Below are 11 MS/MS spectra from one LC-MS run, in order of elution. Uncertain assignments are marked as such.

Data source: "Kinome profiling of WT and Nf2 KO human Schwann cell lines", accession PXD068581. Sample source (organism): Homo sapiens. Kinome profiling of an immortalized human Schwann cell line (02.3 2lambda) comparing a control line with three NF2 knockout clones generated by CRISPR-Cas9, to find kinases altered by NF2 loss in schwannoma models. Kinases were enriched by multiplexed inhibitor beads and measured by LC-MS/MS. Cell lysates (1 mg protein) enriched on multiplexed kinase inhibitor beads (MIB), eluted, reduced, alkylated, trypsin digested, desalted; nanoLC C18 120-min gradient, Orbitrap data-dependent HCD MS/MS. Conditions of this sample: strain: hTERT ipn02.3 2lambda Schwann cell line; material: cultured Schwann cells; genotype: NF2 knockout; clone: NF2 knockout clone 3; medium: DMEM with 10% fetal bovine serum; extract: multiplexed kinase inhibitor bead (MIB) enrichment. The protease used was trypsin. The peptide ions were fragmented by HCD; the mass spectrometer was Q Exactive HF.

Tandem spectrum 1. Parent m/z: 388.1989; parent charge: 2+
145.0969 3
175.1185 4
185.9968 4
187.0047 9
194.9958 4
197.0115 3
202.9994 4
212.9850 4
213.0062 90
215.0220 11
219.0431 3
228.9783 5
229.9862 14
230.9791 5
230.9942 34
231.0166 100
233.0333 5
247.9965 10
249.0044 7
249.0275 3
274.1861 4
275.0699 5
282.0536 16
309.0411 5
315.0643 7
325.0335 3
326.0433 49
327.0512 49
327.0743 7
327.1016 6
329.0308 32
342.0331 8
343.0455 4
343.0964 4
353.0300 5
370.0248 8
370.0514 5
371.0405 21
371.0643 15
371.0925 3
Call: not identified

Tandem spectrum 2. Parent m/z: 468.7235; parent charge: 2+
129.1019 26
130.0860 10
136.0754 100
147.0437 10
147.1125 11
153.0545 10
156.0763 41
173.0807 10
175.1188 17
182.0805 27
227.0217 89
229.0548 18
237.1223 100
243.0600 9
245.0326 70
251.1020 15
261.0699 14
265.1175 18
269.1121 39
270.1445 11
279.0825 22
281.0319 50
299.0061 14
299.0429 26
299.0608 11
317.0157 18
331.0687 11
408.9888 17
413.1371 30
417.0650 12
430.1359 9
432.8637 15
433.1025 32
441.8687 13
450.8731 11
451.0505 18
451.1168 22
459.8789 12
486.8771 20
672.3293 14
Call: unassigned

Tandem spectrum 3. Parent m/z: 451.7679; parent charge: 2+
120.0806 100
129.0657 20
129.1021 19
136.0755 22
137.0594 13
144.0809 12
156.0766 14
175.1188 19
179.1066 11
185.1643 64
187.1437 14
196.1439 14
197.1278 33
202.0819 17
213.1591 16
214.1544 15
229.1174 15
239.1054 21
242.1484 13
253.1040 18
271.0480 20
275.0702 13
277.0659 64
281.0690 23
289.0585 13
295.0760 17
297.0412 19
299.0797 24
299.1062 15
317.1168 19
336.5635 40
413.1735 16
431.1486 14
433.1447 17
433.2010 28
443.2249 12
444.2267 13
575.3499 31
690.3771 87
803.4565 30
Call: VLDSLLSR
Conf.: 0.98
Mods: none; Theoretical neutral mass: 901.5233 Da; Species: Homo sapiens
Marked peaks: y1 (175.12) | a2 (185.16) | b2 (213.16) | y5 (575.35) | y6 (690.38) | y7 (803.46)

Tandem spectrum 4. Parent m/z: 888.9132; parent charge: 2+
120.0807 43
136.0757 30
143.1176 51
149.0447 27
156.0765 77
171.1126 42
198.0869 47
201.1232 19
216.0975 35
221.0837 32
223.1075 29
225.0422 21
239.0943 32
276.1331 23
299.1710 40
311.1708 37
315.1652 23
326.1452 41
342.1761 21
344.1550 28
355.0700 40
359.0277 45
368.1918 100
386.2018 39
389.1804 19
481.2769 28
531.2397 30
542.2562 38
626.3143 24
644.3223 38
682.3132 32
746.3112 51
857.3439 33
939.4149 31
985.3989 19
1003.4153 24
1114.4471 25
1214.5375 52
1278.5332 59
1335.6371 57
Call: GLQSIFQEQGM[+15.9949]AESVH
Conf.: 0.99
Mods: oxidation on M11; Theoretical neutral mass: 1775.8148 Da; Species: Homo sapiens
Marked peaks: imm. F (120.08) | a2 (143.12) | y1 (156.08) | b2 (171.11) | int. QS-H2O (198.09) | int. SI (201.12) | int. QS (216.10) | int. FQ (276.13) | b3 (299.17) | y3 (342.18) | b4-H2O (368.19) | b4 (386.20) | b5-H2O (481.28) | y5 (542.26) | y7-CH4SO (682.31) | y7 (746.31) | y8-NH3 (857.34) | y9-CH4SO (939.41) | y9-H2O (985.40) | y9 (1003.42) | y10-NH3 (1114.45) | y11-CH4SO (1214.54) | y11 (1278.53)

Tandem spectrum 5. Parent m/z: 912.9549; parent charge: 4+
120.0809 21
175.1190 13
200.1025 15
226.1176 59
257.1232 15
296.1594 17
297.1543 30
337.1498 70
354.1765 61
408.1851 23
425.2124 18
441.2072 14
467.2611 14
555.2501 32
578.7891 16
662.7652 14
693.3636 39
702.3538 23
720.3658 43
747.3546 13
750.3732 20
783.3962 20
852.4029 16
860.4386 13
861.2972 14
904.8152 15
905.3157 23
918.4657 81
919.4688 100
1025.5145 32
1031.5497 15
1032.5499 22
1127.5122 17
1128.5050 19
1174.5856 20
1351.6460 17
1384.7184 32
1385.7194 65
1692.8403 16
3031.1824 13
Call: QPQAPPTPQQTPSTQAQGLPAQAQATPQHQQQLF
Conf.: 0.60
Marked peaks: imm. F (120.08) | b2 (226.12) | int. AQG (257.12) | int. PPT (296.16) | int. PQA (297.15) | b3-NH3 (337.15) | b3 (354.18) | b4-NH3 (408.19) | b4 (425.21) | b7-H2O (702.35) | b7 (720.37) | int. PQHQQQ (747.35) | y8 (1025.51) | b11 (1174.59) | y15 (1692.84)

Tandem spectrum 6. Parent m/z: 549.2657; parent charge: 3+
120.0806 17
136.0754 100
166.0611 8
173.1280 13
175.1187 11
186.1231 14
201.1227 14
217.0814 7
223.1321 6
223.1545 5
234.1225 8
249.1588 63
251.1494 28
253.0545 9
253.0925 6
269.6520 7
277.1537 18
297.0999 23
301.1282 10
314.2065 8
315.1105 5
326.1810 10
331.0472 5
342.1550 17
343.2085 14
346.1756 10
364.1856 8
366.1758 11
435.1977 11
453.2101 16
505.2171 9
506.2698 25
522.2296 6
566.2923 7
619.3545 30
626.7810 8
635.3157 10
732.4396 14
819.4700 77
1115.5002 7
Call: LHDSISEEGFHYLV
Conf.: 0.90
Mods: none; Theoretical neutral mass: 1644.7784 Da
Marked peaks: imm. F (120.08) | imm. Y (136.08) | a2 (223.15) | b2 (251.15) | int. GFH (342.16) | b3 (366.18) | b4-H2O (435.20) | b4 (453.21) | int. GFHY (505.22) | b5 (566.29) | b11^2+ (626.78) | b6-H2O (635.32) | b10 (1115.50)

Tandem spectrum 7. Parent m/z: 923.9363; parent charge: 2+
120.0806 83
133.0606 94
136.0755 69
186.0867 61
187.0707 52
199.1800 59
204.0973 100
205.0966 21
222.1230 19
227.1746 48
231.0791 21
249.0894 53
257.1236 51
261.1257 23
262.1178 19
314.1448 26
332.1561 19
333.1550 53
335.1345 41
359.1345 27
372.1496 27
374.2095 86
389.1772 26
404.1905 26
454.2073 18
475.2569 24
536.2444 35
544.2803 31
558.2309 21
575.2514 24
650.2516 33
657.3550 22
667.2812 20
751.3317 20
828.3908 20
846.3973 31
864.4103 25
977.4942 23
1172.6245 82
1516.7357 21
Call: IIM[+15.9949]TSSASGIYGNFGQAN
Conf.: 0.99
Mods: oxidation on M3; Theoretical neutral mass: 1845.8567 Da; Species: Homo sapiens
Marked peaks: imm. F (120.08) | y1 (133.06) | imm. Y (136.08) | y2-H2O (186.09) | y2-NH3 (187.07) | a2 (199.18) | y2 (204.10) | int. FG (205.10) | b2 (227.17) | int. M[+15.9949]T-H2O (231.08) | int. M[+15.9949]T (249.09) | int. GQA (257.12) | int. IM[+15.9949] (261.13) | int. NF (262.12) | y3-H2O (314.14) | y3 (332.16) | int. FGQ (333.16) | int. YGN (335.13) | y4-NH3 (372.15) | b3 (374.21) | y4 (389.18) | int. FGQA (404.19) | b4 (475.26) | y5 (536.24) | b5-H2O (544.28) | b9-H2O (846.40) | b9 (864.41) | b10 (977.49)

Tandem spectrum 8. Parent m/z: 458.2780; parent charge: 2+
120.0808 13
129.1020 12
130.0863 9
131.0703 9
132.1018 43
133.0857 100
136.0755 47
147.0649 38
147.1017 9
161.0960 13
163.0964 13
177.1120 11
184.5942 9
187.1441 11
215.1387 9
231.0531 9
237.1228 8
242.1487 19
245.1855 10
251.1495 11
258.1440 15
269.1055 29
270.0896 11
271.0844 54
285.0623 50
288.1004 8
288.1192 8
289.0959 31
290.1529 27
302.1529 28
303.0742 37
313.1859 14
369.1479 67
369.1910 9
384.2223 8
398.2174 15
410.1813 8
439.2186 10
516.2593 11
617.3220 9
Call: LQAASVTLL
Conf.: 0.75
Marked peaks: y1 (132.10) | b2 (242.15) | y2 (245.19) | b3 (313.19) | b4 (384.22)

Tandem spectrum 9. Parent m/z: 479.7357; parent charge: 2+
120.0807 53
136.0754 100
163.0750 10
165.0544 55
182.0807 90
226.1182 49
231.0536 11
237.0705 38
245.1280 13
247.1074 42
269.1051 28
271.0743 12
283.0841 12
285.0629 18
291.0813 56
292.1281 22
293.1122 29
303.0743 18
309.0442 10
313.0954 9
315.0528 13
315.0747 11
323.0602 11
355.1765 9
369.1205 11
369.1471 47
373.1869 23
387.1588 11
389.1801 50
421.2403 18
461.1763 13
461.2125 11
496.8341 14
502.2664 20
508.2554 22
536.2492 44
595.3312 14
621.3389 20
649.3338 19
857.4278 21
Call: FPQYLQY
Conf.: 0.98
Mods: none; Theoretical neutral mass: 957.4596 Da; Species: Bos taurus
Marked peaks: imm. F (120.08) | imm. Y (136.08) | y1 (182.08) | b2 (245.13) | y2-H2O (292.13) | y2-NH3 (293.11) | b3-H2O (355.18) | b3 (373.19) | int. PQY (389.18) | int. PQYL (502.27) | a4 (508.26) | b4 (536.25) | a5 (621.34) | b5 (649.33)

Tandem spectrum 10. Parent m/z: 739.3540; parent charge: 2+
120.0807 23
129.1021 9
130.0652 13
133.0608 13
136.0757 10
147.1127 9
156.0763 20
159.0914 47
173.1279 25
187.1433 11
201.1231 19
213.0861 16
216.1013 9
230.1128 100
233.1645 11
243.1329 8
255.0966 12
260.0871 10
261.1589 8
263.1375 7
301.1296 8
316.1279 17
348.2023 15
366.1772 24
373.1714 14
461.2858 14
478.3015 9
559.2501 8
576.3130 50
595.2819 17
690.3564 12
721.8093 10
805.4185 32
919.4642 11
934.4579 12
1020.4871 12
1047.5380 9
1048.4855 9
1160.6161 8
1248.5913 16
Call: LSGDWNPLHIDPN
Conf.: 0.99
Mods: none; Theoretical neutral mass: 1476.6997 Da; Species: Homo sapiens
Marked peaks: y1 (133.06) | imm. W (159.09) | a2 (173.13) | b2 (201.12) | y2-NH3 (213.09) | y2 (230.11) | int. SGD (260.09) | int. WN (301.13) | int. PLH (348.20) | int. HID (366.18) | b4 (373.17) | int. PLHI (461.29) | b5 (559.25) | int. PLHID (576.31) | y5 (595.28) | y6-H2O (690.36) | y7 (805.42) | y8 (919.46) | b9 (1020.49) | b11 (1248.59)

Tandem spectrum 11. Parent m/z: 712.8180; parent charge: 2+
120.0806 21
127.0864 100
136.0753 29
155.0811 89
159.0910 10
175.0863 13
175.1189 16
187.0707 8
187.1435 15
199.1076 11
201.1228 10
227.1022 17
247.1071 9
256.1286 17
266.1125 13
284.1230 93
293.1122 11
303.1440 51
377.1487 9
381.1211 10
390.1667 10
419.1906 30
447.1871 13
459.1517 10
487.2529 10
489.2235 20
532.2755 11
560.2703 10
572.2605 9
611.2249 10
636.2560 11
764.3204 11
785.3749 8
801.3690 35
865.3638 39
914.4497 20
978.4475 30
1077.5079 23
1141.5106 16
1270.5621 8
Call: GPEYLTQM[+15.9949]WHF
Conf.: 0.99
Mods: oxidation on M8; Theoretical neutral mass: 1423.6231 Da; Species: Homo sapiens
Marked peaks: imm. F (120.08) | a2 (127.09) | imm. Y (136.08) | b2 (155.08) | imm. W (159.09) | int. PE-CO (199.11) | int. PE (227.10) | a3 (256.13) | b3-H2O (266.11) | b3 (284.12) | int. EY (293.11) | y2 (303.14) | int. TQM[+15.9949] (377.15) | int. PEY (390.17) | a4 (419.19) | b4 (447.19) | y3 (489.22) | a5 (532.28) | b5 (560.27) | y4-CH4SO (572.26) | y4 (636.26) | y5 (764.32) | y6-CH4SO (801.37) | y6 (865.36) | y7-CH4SO (914.45) | y7 (978.45) | y8-CH4SO (1077.51) | y8 (1141.51) | y9 (1270.56)